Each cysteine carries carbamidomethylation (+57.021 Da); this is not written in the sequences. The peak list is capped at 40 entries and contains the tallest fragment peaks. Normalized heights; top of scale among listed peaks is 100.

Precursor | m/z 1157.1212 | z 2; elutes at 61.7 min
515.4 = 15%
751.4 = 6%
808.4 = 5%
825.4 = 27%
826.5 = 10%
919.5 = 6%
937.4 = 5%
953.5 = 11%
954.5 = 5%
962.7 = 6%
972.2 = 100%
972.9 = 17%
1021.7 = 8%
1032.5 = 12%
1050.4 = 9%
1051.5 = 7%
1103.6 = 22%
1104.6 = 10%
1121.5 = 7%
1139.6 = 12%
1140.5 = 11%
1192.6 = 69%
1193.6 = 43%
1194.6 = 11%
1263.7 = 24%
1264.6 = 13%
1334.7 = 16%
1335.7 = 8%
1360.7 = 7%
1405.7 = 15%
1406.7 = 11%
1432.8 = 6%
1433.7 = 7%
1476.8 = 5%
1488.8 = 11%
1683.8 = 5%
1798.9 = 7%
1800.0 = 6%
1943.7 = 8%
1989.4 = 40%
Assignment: LASVPSGGPAAAAAPAAGAPAAAPAEAK (90%)
Monoisotopic mass: 2312.2125 Da
Intensity explained: 78%
Residues whose order the peaks leave open: L1-S3, P5-A10, P15-A17, G18-A19, P20-A23, P24-K28
Peak annotations:
  515.4 y5+
  808.4 y9-NH3+
  825.4 y9+
  826.5 y9+ iso1
  953.5 y11+
  954.5 y11+ iso1
  972.2 y24++
  1021.7 y25++
  1032.5 b13-H2O+
  1050.4 b13+
  1051.5 b13+ iso1
  1103.6 b14-H2O+
  1104.6 b14-H2O+ iso1
  1121.5 b14+
  1192.6 y14+
  1193.6 y14+ iso1
  1263.7 y15+
  1264.6 y15+ iso1
  1334.7 y16+
  1335.7 y16+ iso1
  1360.7 b17+
  1405.7 y17+
  1406.7 y17+ iso1
  1476.8 y18+
  1488.8 b19+
  1683.8 y21-H2O+
  1798.9 b23+
  1800.0 b23+ iso1

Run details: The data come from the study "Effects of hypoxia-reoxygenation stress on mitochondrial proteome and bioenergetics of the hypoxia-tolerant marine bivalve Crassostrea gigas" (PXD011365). Sample from Magallana gigas. Recorded for this sample: material: gill mitochondria; extract: phosphoprotein-enriched mitochondrial proteins. Digested with trypsin. Spectra were acquired by CID fragmentation. Fragment m/z values are accurate only to about 0.5.